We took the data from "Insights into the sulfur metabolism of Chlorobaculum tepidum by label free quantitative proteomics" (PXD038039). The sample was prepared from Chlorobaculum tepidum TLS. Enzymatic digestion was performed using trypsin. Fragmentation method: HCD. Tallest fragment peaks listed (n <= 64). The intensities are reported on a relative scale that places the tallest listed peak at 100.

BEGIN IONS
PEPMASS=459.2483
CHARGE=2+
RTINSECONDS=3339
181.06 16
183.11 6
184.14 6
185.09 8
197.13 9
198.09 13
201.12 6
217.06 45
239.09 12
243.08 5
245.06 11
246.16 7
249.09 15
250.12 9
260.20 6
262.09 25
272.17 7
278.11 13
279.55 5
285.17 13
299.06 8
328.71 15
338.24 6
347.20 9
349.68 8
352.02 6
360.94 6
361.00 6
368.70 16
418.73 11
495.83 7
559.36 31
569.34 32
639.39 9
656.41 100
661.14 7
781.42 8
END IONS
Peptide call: M[Oxidation]NPVLTAR
Estimated confidence: confident, 99%
Intensity explained: 42%
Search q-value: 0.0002
Protein match: Bifunctional NAD(P)H-hydrate repair enzyme (nnrE, Q8KD16)
Precursor neutral mass: 916.482 Da
Residues the ladder does not order: M1-N2, V4-L5, A7-R8
Matched peaks:
| m/z | ion |
|---|---|
| 656.41 | y_6 |
| 559.36 | y_5 |
| 262.09 | b_2 |
| 328.71 | y_6(2+) |
| 198.09 | b_2-CH4SO |
| 245.06 | b_2-NH3 |
| 347.20 | y_3 |
| 639.39 | y_6-NH3 |
| 246.16 | y_2 |